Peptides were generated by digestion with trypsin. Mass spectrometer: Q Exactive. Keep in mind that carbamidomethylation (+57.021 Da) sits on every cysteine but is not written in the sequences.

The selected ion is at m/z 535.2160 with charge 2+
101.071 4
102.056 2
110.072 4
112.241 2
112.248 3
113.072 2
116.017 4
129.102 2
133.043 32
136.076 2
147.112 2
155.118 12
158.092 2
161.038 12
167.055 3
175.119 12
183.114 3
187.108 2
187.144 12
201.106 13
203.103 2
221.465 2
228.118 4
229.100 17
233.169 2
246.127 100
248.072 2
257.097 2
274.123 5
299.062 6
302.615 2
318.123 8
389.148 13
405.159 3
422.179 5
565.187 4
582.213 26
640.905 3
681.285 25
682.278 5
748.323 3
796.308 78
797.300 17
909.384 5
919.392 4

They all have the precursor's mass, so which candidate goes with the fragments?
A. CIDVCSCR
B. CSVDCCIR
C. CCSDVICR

Answer: A
The number of matched b and y ions is 8 for A, 3 for B and 2 for C.

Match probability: 0.99
Peak annotations: a1 = 133.043 | y1-NH3 = 158.092 | y1 = 175.119 | a2 = 246.127 | b2 = 274.123 | y2-NH3 = 318.123 | b3 = 389.148 | y3-NH3 = 405.159 | y3 = 422.179 | y4-NH3 = 565.187 | y4 = 582.213 | y5 = 681.285 | y6 = 796.308 | y7 = 909.384